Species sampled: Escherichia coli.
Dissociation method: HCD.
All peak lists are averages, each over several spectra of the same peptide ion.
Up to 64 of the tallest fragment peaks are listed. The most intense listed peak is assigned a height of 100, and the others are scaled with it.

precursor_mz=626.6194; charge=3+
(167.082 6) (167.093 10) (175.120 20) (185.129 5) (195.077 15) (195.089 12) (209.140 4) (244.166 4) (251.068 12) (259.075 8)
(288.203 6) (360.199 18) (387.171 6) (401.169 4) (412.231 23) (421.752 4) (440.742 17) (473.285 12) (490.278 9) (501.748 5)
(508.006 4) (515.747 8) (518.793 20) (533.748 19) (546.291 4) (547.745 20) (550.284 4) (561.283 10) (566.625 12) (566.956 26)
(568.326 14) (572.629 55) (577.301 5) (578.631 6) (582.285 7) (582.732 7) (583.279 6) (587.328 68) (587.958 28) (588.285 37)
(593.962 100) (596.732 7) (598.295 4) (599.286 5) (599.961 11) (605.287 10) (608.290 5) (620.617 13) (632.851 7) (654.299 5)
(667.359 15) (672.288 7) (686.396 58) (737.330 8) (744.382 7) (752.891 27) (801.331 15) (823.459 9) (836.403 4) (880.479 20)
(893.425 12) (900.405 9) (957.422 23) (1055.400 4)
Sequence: RQM[+15.9949]GNS[+79.9663]EVGHVNLGAGR
Probability: 99%
Modified residues: oxidation on M3 and phosphorylation on S6; Elemental formula: C71H121N28O28PS; Monoisotopic mass: 1876.8363 Da; Cleavages seen: 8 of 16; Residues whose order the peaks leave open: R1-E7, G14-G16
Peak annotations: internal-GH-28 at 167.093; y1 at 175.120; internal-GH at 195.089; y4 at 360.199; b7-98^2+ at 401.169; y8^2+ at 412.231; y9^2+ at 440.742; y5 at 473.285; y10^2+ at 490.278; y11-17^2+ at 546.291; b10-98^2+ at 547.745; y6 at 587.328; p-98^3+ at 593.962; b10^2+ at 596.732; p-64^3+ at 605.287; p-18^3+ at 620.617; b12-98^2+ at 654.299; b6-98 at 672.288; y7 at 686.396; b7-98 at 801.331; y8 at 823.459; y9 at 880.479; b8-98 at 900.405; b9-98 at 957.422; b9 at 1055.400